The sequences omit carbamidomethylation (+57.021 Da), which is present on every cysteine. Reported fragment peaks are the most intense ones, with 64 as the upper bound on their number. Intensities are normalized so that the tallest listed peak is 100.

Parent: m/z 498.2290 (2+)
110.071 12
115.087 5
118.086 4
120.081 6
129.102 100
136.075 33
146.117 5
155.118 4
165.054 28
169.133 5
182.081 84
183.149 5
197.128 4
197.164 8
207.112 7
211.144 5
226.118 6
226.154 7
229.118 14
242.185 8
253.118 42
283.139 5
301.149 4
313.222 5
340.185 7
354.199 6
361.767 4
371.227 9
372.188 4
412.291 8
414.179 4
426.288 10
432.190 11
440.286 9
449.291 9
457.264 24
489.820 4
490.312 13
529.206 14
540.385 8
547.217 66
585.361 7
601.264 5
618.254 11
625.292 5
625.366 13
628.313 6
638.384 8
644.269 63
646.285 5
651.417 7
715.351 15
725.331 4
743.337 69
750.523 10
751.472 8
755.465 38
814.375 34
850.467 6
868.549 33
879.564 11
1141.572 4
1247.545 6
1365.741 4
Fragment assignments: {"Imm-Y": 136.075, "internal PV-CO": 169.133, "y1": 182.081, "internal PV": 197.128, "y2": 253.118, "b3-H2O": 283.139, "b3": 301.149, "b4-H2O": 414.179, "b4": 432.190, "b5-H2O": 529.206, "b5": 547.217, "b6": 644.269, "b7-H2O": 725.331, "b7": 743.337, "b8": 814.375}
Assignment: DGKMDPVAY
Confidence: 99%
Not ruled out: none in contention
Mods: none; Formula: C43H66N10O15S; Calculated monoisotopic mass: 994.4430 Da; Share of listed intensity explained: 45%; Cleavages seen: 6 of 8; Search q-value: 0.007; Precursor neutral mass: 994.443 Da

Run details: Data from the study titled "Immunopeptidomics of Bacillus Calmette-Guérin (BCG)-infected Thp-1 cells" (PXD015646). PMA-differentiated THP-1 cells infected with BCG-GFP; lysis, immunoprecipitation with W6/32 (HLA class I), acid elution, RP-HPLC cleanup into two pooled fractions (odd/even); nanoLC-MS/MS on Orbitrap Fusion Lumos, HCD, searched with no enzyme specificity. Experimental condition: organism: Homo sapiens infected with Mycobacterium bovis BCG; strain: THP-1; material: macrophage-like cells (PMA-differentiated); treatment: infection with BCG-GFP; extract: HLA class I-bound peptides (W6/32 immunoprecipitation); fraction: pooled even HPLC fractions. Undigested sample; no protease applied. The mass spectrometer was Orbitrap Fusion Lumos.